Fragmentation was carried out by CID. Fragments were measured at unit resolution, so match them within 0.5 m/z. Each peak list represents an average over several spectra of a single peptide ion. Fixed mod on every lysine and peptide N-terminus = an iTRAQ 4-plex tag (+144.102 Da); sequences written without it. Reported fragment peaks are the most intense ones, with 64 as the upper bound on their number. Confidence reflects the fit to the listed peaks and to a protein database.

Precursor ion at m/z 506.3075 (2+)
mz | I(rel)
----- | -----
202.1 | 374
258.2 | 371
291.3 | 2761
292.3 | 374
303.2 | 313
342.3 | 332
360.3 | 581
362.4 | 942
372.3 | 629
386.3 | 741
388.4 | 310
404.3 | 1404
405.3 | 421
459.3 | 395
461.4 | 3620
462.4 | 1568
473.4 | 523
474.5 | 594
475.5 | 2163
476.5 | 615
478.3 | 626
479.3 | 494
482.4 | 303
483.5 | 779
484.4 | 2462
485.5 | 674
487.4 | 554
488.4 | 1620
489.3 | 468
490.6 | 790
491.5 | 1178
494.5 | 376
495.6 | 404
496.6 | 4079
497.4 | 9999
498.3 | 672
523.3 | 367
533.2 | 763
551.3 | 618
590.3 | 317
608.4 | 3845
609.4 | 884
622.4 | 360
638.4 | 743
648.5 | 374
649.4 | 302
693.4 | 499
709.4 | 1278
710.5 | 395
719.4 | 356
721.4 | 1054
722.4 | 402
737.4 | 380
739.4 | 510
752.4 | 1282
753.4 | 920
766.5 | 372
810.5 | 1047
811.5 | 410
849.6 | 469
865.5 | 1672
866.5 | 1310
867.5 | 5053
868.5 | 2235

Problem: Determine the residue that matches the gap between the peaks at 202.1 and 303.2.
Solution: A residue mass of 101.0, that of threonine (T), matches the observed gap of 101.1.

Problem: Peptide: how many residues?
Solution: Number of residues: 7.

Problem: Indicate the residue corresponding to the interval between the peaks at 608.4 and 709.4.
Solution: Taking the difference yields 101.0, in agreement with threonine (T), residue mass 101.0.

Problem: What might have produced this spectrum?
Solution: GTTFGLK
Reliability: 98%

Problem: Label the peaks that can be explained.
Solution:
| m/z | ion |
|---|---|
| 291.3 | y1 |
| 461.4 | y3 |
| 608.4 | y4 |
| 709.4 | y5 |
| 810.5 | y6 |
| 202.1 | b1 |
| 303.2 | b2 |
| 551.3 | b4 |
| 721.4 | b6 |
| 533.2 | b4-H2O |
| 590.3 | b5-H2O |
| 523.3 | a4 |
| 693.4 | a6 |
| 404.3 | y2 or b3 |
| 497.4 | prec-H2O^2 |
| 609.4 | y4 M+1 |
| 710.5 | y5 M+1 |
| 722.4 | b6 M+1 |
| 811.5 | y6 M+1 |

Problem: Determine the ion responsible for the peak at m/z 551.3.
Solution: You are looking at b4 at m/z 551.3, which corresponds to the first 4 residues (GTTF), charge 1+.

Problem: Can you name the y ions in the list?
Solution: y1, y3, y4, y5 and y6.

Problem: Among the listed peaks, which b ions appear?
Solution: b1, b2, b4 and b6.